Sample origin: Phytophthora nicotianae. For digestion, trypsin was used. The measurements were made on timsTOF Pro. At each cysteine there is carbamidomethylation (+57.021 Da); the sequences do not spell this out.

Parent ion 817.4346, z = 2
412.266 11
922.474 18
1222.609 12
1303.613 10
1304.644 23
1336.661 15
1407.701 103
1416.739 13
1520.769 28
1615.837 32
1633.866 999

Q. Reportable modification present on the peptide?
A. None.

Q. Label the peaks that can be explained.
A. 922.474 [y7]; 1222.609 [y10]; 1336.661 [y11]; 1407.701 [y12]; 1520.769 [y13]; 412.266 [b4]; 1303.613 [b11]; 1416.739 [b12]; 1633.866 [precursor]

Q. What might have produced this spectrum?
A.
#1 LLANGDKWEFEIAK 99%

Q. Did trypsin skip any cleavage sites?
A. After K7; 1 in total.

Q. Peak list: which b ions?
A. b4, b11 and b12.

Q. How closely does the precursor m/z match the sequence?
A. That is an error of +2.1 ppm, since the calculated m/z is 817.4329.

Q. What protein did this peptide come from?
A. NADH dehydrogenase (AM587_10008557, W2GI46), residues 189 to 202.